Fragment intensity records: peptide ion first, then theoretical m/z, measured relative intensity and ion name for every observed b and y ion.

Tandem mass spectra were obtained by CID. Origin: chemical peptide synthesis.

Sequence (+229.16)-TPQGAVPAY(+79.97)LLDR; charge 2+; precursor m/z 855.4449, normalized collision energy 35
290.1459 3 y2
331.2179 39 b1
403.2299 3 y3
428.2707 1 b2
464.2204 4 y7²⁺
516.3140 4 y4
549.2732 12 y9²⁺
556.3292 11 b3
577.7839 1 y10²⁺
613.3507 8 b4
684.3878 36 b5
690.3396 9 y12²⁺
759.3437 33 y5
783.4562 81 b6
830.3808 5 y6
927.4335 100 y7
951.5461 28 b8
1026.5020 26 y8
1097.5391 11 y9
1154.5605 27 y10
1194.5758 4 b9
1282.6191 11 y11
1307.6598 4 b10
1379.6719 74 y12
1420.7439 6 b11
1535.7709 25 b12

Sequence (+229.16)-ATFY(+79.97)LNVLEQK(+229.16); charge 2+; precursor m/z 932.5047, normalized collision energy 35
301.2073 14 b1
376.2757 100 y1
402.2550 9 b2
423.2683 2 y5²⁺
504.3343 39 y2
549.3234 10 b3
633.3769 41 y3
658.3467 6 y8²⁺
731.8809 16 y9²⁺
746.4610 71 y4
782.4047 13 y10²⁺
792.3531 20 b4
845.5294 48 y5
905.4371 58 b5
959.5723 22 y6
1019.4800 22 b6
1072.6564 33 y7
1118.5485 53 b7
1231.6326 38 b8
1315.6860 14 y8
1360.6752 34 b9
1462.7544 17 y9
1488.7338 29 b10
1563.8021 20 y10

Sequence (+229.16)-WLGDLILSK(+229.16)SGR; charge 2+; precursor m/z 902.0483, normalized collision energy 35
319.1725 1 y3
416.2495 22 b1
529.3336 13 b2
551.8609 21 y8²⁺
586.3550 7 b3
609.3744 1 y9²⁺
637.8851 2 y10²⁺
676.4304 6 y4
694.4271 6 y11²⁺
701.3820 100 b4
742.9657 6 b9²⁺
763.4623 17 y5
786.4817 7 b10²⁺
814.4661 26 b5
876.5464 20 y6
927.5501 15 b6
989.6305 12 y7
1040.6342 9 b7
1102.7146 86 y8
1127.6663 3 b8
1217.7415 8 y9
1274.7629 30 y10
1387.8470 25 y11
1484.9241 2 b9
1571.9562 2 b10
1628.9775 7 b11

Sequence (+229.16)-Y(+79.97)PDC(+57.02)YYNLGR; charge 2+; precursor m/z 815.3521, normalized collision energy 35
232.1404 1 y2
345.2245 5 y3
393.2007 7 y6²⁺
459.2674 7 y4
473.1999 39 b1
530.7295 4 y8²⁺
570.2526 2 b2
579.2559 3 y9²⁺
622.3307 9 y5
685.2796 100 b3
785.3940 12 y6
845.3102 7 b4
945.4247 96 y7
1008.3735 14 b5
1060.4517 3 y8
1157.5044 60 y9
1171.4369 10 b6
1285.4799 9 b7
1398.5638 5 b8
1455.5853 8 b9

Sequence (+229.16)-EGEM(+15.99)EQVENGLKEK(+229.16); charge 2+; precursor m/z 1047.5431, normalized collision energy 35
359.2128 78 b1
376.2757 66 y1
416.2343 1 b2
505.3183 73 y2
523.8058 2 y7²⁺
545.2769 61 b3
573.3400 3 y8²⁺
633.4133 13 y3
692.3123 8 b4
701.8906 58 y10²⁺
746.4974 2 y4
775.4083 3 y11²⁺
795.3876 2 b12²⁺
803.5188 9 y5
821.3549 20 b5
839.9296 2 y12²⁺
859.9089 23 b13²⁺
868.4403 4 y13²⁺
917.5618 19 y6
949.4135 40 b6
1048.4818 3 b7
1145.6727 5 y8
1177.5244 6 b8
1273.7313 100 y9
1291.5674 2 b9
1348.5889 1 b10
1402.7739 1 y10
1461.6729 6 b11
1549.8093 42 y11
1589.7678 29 b12
1718.8104 41 b13
1735.8734 43 y13

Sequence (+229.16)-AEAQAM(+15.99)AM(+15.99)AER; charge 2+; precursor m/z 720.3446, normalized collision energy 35
301.2073 32 b1
304.1616 5 y2
375.1987 12 y3
430.2499 100 b2
470.2048 2 y8²⁺
501.2870 37 b3
522.2341 5 y4
570.2446 5 y10²⁺
593.2712 20 y5
629.3456 61 b4
700.3827 49 b5
740.3066 10 y6
811.3437 20 y7
847.4181 37 b6
918.4553 24 b7
939.4023 15 y8
1010.4394 49 y9
1065.4906 17 b8
1136.5277 15 b9
1139.4819 29 y10
1265.5703 37 b10

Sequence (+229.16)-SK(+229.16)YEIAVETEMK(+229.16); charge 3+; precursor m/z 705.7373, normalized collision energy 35
317.2022 1 b1
337.7337 3 b2²⁺
376.2757 44 y1
419.2654 4 b3²⁺
433.7282 3 y5²⁺
483.2624 28 y6²⁺
507.3162 33 y2
518.7809 3 y7²⁺
540.3287 42 b5²⁺
575.8472 100 b6²⁺
625.3815 71 b7²⁺
636.3588 30 y3
639.8443 6 y9²⁺
674.4601 61 b2
689.9028 54 b8²⁺
721.3759 3 y10²⁺
737.4065 40 y4
740.4266 27 b9²⁺
804.9479 39 b10²⁺
837.5234 2 b3
866.4491 29 y5
870.4681 23 b11²⁺
900.0049 1 y11²⁺
965.5175 16 y6
966.5660 12 b4
1036.5546 13 y7
1079.6501 4 b5
1149.6387 3 y8
1150.6873 7 b6
1249.7556 3 b7
1378.7982 1 b8